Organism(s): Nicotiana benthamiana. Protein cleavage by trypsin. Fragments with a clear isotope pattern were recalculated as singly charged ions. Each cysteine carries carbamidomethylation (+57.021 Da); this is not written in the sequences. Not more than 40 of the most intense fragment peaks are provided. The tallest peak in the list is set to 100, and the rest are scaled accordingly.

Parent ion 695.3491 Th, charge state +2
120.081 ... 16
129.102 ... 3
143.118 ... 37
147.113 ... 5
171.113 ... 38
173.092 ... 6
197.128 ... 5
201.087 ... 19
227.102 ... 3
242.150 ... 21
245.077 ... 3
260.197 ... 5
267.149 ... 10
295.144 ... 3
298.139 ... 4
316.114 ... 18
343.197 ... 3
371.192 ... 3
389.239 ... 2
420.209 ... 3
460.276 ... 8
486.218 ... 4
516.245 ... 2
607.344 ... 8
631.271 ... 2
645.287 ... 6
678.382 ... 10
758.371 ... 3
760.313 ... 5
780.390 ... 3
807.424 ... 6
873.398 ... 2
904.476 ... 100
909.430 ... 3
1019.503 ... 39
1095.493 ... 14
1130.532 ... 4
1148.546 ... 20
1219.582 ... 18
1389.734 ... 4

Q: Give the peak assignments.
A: 147.113 = y1 +K, 260.197 = y2 +L, 389.239 = y3 +E, 460.276 = y4 +A, 607.344 = y5 +F, 678.382 = y6 +A, 807.424 = y7 +E, 904.476 = y8 +P, 1019.503 = y9 +D, 1148.546 = y10 +E, 1219.582 = y11 +A, 171.113 = b2 +GL, 242.150 = b3 +A, 371.192 = b4 +E, 486.218 = b5 +D, 129.102 = y1-18, 1130.532 = y10-18, 143.118 = a2, 343.197 = a4, 173.092 = int AE-28, 201.087 = int AE, 227.102 = int PE, 245.077 = int ED, 298.139 = int PEA, 316.114 = int AED, 516.245 = int PEAFA, 645.287 = int PEAFAE, 120.081 = imm(F)

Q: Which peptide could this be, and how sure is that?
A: {"GLAEDPEAFAELK": 0.99}

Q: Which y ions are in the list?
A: y1, y2, y3, y4, y5, y6, y7, y8, y9, y10 and y11.